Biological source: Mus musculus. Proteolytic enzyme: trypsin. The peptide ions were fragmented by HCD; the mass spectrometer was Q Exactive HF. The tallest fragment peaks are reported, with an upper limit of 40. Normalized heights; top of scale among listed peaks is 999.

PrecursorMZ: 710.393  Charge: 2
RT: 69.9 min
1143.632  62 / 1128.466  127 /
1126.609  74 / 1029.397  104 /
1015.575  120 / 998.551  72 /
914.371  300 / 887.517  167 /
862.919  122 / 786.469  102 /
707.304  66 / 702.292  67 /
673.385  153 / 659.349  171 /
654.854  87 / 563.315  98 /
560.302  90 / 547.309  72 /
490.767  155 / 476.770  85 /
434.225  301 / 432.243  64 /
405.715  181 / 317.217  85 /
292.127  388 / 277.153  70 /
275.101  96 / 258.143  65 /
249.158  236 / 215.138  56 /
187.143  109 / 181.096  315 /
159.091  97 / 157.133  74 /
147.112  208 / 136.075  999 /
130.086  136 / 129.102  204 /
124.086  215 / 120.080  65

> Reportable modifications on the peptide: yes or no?
Nope.

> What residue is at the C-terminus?
K, that is, lysine.

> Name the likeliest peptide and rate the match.
* LYQQTLLQDGLK	0.99

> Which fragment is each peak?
[(147.11, "y1"), (317.22, "y3"), (432.24, "y4"), (560.30, "y5"), (673.39, "y6"), (786.47, "y7"), (887.52, "y8"), (1015.58, "y9"), (1143.63, "y10"), (277.15, "b2"), (129.10, "y1-H2O"), (130.09, "y1-NH3"), (998.55, "y9-NH3"), (1126.61, "y10-NH3"), (563.32, "y10-H2O²⁺"), (249.16, "a2"), (187.14, "int. TL-CO"), (215.14, "int. TL"), (292.13, "int. YQ"), (136.08, "immonium Y")]

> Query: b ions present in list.
b2.

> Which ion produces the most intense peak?
m/z 136.075, ion immonium Y, the immonium ion of tyrosine.